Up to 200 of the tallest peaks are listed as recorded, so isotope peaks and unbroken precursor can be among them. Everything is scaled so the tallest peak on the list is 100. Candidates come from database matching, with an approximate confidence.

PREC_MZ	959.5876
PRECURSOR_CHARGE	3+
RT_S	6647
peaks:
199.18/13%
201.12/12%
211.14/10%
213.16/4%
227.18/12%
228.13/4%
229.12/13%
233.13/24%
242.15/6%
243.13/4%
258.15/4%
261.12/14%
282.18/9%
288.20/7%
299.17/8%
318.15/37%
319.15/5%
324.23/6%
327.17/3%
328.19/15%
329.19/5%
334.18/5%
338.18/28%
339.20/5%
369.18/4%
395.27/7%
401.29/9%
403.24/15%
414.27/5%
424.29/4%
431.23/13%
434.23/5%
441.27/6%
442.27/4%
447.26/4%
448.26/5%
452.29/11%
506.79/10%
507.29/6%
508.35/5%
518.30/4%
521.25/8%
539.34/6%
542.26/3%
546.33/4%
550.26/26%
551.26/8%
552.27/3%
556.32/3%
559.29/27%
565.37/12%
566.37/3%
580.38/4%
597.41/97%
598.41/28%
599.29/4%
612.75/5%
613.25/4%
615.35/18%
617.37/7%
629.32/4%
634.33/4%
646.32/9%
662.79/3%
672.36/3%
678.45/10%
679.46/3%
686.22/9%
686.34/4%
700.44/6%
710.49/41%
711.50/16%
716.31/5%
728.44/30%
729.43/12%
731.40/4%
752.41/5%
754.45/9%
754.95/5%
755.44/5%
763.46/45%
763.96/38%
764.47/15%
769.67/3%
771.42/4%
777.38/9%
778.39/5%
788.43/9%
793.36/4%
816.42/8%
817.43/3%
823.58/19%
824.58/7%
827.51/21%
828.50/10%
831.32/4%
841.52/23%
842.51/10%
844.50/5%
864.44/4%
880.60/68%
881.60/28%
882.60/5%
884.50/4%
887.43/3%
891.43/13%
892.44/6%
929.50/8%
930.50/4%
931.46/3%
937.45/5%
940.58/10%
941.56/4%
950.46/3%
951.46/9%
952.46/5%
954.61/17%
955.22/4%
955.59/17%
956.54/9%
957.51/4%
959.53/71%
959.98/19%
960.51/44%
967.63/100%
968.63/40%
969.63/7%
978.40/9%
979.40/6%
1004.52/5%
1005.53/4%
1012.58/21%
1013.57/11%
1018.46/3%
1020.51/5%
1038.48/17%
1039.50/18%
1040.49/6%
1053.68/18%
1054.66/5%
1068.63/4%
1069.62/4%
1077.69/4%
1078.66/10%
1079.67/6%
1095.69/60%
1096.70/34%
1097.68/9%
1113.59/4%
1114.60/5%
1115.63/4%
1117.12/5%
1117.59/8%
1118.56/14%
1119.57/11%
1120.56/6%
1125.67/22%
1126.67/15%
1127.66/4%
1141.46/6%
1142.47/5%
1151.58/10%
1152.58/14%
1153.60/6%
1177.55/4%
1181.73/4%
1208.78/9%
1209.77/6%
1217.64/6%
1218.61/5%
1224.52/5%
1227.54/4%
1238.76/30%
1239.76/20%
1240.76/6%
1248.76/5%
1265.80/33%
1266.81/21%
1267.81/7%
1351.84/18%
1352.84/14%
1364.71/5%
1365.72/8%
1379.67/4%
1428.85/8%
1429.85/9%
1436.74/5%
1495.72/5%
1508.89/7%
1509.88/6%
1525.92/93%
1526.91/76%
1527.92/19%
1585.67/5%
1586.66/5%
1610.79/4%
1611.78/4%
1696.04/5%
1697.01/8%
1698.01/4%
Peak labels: 288.20 (y2 +LR), 401.29 (y3 +L), 597.41 (y5 +PV), 710.49 (y6 +L), 823.58 (y7 +L), 880.60 (y8 +G), 967.63 (y9 +S), 1095.69 (y10 +Q), 1208.78 (y11 +L), 1265.80 (y12 +G), 1428.85 (y13 +Y), 1525.92 (y14 +P), 763.46 (y14++), 1696.04 (y16 +GL), 227.18 (b2 +LL), 324.23 (b3 +P), 508.35 (b5 +LA), 565.37 (b6 +G), 678.45 (b7 +L), 841.52 (b8 +Y), 954.61 (b9 +L), 1053.68 (b10 +V), 1181.73 (b11 +Q), 1238.76 (b12 +G), 1351.84 (b13 +L), 580.38 (y5-NH3), 1077.69 (y10-H2O), 1078.66 (y10-NH3), 539.34 (y10-H2O++), 1248.76 (y12-NH3), 1508.89 (y14-NH3), 754.45 (y14-H2O++), 199.18 (a2), 211.14 (internal-LP), 213.16 (internal-LV), 228.13 (internal-VQ), 233.13 (internal-PY-CO), 242.15 (internal-LQ), 258.15 (internal-SGL), 261.12 (internal-PY), 282.18 (internal-PLA), 299.17 (internal-QGL), 318.15 (internal-PYG), 334.18 (internal-GLY), 339.20 (internal-PLAG), 395.27 (internal-LPLA), 447.26 (internal-GLYL), 452.29 (internal-PLAGL), 559.29 (internal-PYGLQ), 615.35 (internal-PLAGLY), 646.32 (internal-PYGLQS), 319.15 (internal-PYG isotope), 566.37 (b6 isotope), 598.41 (y5 isotope), 679.46 (b7 isotope), 711.50 (y6 isotope), 754.95 (y14-H2O++ isotope), 763.96 (y14++ isotope), 764.47 (y14++ 2nd isotope), 824.58 (y7 isotope), 881.60 (y8 isotope), 882.60 (y8 2nd isotope), 968.63 (y9 isotope), 1079.67 (y10-NH3 isotope), 1096.70 (y10 isotope), 1239.76 (b12 isotope), 1240.76 (b12 2nd isotope), 1266.81 (y12 isotope), 1267.81 (y12 2nd isotope), 1352.84 (b13 isotope), 1429.85 (y13 isotope), 1509.88 (y14-NH3 isotope), 1526.91 (y14 isotope), 1527.92 (y14 2nd isotope)
Best match: LLPLAGLYLVQGLPYGLQSGLLPVLLR
Certainty: almost certain
Chemical formula: C139H230N32O33 | Bonds covered: 22 of 26 | Protein: Major facilitator superfamily domain-containing protein 3 (MFSD3, Q96ES6) | Order not fixed by the main ion series: L4-A5, P23-V24, L26-R27

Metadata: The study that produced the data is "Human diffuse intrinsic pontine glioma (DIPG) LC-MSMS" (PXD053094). Biological source: Homo sapiens. Recorded for this sample: material: anti-Flag immunoprecipitate from whole-cell lysate; extract: Flag affinity pull-down, SDS-PAGE gel bands. enzyme=trypsin. Tandem mass spectra were obtained on Q Exactive HF by means of HCD fragmentation.